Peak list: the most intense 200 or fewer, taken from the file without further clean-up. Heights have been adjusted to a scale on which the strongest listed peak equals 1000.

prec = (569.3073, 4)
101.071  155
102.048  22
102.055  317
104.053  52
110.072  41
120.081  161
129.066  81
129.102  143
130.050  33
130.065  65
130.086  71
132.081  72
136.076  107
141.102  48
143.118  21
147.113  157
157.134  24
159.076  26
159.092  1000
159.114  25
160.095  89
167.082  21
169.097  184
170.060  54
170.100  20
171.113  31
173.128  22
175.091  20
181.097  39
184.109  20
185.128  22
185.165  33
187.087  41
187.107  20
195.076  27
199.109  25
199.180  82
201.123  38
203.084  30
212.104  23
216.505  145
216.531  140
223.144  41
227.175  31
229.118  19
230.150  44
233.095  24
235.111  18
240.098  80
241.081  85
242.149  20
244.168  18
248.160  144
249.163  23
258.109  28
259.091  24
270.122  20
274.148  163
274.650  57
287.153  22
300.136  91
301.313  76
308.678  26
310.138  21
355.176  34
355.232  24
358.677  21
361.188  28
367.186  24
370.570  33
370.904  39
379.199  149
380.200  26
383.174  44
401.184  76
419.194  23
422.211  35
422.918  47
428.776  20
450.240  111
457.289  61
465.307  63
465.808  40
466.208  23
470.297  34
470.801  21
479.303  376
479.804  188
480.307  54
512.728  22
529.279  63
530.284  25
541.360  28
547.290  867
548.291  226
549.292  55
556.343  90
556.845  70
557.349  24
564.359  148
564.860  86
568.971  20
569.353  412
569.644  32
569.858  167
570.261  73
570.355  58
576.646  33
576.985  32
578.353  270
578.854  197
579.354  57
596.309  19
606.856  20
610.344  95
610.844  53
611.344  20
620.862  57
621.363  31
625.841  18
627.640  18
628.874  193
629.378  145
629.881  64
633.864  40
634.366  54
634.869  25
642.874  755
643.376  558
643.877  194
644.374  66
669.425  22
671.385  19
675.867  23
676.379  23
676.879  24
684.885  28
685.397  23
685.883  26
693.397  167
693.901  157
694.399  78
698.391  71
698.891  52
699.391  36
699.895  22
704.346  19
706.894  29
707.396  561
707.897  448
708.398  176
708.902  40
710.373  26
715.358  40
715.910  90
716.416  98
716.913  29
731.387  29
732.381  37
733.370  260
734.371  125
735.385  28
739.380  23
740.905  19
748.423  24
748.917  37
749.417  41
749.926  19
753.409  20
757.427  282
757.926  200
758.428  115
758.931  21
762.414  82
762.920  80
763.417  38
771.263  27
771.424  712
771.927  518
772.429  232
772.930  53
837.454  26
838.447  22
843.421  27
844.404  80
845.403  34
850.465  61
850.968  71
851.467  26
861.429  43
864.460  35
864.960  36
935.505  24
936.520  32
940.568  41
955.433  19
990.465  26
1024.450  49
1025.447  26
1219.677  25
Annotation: 147.11 y1 | 248.16 y2 | 379.20 y3 | 450.24 y4 | 547.29 y5 | 274.15 y5(2+) | 733.37 y6 | 367.19 y6(2+) | 861.43 y7 | 990.47 y8 | 530.28 y18(4+) | 428.78 b7(2+) | 479.30 b8(2+) | 578.35 b10(2+) | 642.87 b11(2+) | 707.40 b12(2+) | 771.42 b13(2+) | 864.46 b14(2+) | 576.65 b14(3+) | 129.10 y1-H2O | 130.09 y1-NH3 | 230.15 y2-H2O | 361.19 y3-H2O | 181.10 y3-H2O(2+) | 529.28 y5-H2O | 715.36 y6-H2O | 358.68 y6-NH3(2+) | 843.42 y7-H2O | 844.40 y7-NH3 | 422.21 y7-H2O(2+) | 669.43 b5-NH3 | 940.57 b8-NH3 | 470.30 b8-H2O(2+) | 633.86 b11-H2O(2+) | 634.37 b11-NH3(2+) | 698.39 b12-H2O(2+) | 762.41 b13-H2O(2+) | 141.10 internal PA-CO | 143.12 internal LG-CO | 159.08 internal GT | 169.10 internal PA | 171.11 internal LG | 175.09 internal AM-CO | 199.11 internal TP | 199.18 internal LL-CO | 203.08 internal AM | 227.18 internal LL | 233.10 internal MT | 240.10 internal EQ-H2O | 241.08 internal EE-H2O | 258.11 internal EQ | 259.09 internal EE | 300.14 internal PAM | 355.18 internal WPA | 401.18 internal PAMT | 101.07 imm. Q | 102.06 imm. E | 104.05 imm. M | 120.08 imm. F | 159.09 imm. W | 160.10 imm. W isotope | 170.10 internal PA isotope | 249.16 y2 isotope | 274.65 y5(2+) isotope | 380.20 y3 isotope | 470.80 b8-H2O(2+) isotope | 479.80 b8(2+) isotope | 480.31 b8(2+) 2nd isotope | 548.29 y5 isotope | 549.29 y5 2nd isotope | 576.99 b14(3+) isotope | 578.85 b10(2+) isotope | 579.35 b10(2+) 2nd isotope | 634.87 b11-NH3(2+) isotope | 643.38 b11(2+) isotope | 643.88 b11(2+) 2nd isotope | 644.37 b11(2+) 3rd isotope | 698.89 b12-H2O(2+) isotope | 699.39 b12-H2O(2+) 2nd isotope | 699.90 b12-H2O(2+) 3rd isotope | 707.90 b12(2+) isotope | 708.40 b12(2+) 2nd isotope | 708.90 b12(2+) 3rd isotope | 734.37 y6 isotope | 762.92 b13-H2O(2+) isotope | 763.42 b13-H2O(2+) 2nd isotope | 771.93 b13(2+) isotope | 772.43 b13(2+) 2nd isotope | 772.93 b13(2+) 3rd isotope | 845.40 y7-NH3 isotope | 864.96 b14(2+) isotope
First choice: RIFRLLGTPTEEQWPAMTK, probability 99%
Molecular formula: C103H164N28O28S | Calculated mass: 2273.1991 Da | Bond coverage: 12 of 18 | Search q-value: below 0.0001 | Species: Mus musculus | Precursor neutral mass: 2273.200 Da | Stretches of unproven order: I2-G7, P9-T10

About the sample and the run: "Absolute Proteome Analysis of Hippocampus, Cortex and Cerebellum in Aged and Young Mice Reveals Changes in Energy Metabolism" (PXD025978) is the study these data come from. Species of origin: Mus musculus. Sample details: strain: C57BL/10J; extract: SDS lysate, MED FASP LysC and trypsin digest. Peptides were produced with trypsin as the protease. How were the spectra acquired? On Q Exactive HF, using HCD.